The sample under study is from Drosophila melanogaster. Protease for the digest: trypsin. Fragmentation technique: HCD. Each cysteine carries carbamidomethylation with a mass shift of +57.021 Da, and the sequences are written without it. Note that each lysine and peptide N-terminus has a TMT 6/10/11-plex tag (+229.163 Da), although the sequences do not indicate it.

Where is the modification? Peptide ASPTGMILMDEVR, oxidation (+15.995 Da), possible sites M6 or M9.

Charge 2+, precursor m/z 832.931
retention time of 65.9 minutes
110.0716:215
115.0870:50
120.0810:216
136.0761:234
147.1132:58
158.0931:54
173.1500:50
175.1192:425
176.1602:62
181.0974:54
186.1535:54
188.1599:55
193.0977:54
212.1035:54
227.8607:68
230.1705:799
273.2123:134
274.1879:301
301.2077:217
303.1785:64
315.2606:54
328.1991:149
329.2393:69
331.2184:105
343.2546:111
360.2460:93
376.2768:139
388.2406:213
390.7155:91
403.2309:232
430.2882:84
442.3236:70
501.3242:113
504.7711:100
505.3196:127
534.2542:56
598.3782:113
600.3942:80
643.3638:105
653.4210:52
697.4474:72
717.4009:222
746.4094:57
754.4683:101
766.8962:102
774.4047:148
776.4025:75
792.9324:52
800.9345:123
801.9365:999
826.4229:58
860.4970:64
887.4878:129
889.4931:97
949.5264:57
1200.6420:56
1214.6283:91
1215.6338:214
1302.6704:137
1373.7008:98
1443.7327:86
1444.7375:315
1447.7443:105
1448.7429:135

M9 carries the modification: ASPTGMILM(ox)DEVR. The ion evidence from b6 at 774.4047 and b7 at 887.4878 matches a modified M9 and not a modification on M6.

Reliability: 99%
Ion assignments:
- y1, 175.1192
- y2, 274.1879
- y3, 403.2309
- b1, 301.2077
- b2, 388.2406
- b5, 643.3638
- b6, 774.4047
- b7, 887.4878
- y1-NH3, 158.0931
- a1, 273.2123
- a2, 360.2460
- a6, 746.4094
- precursor-CH4SO^2, 800.9345
- whole tag, 230.1705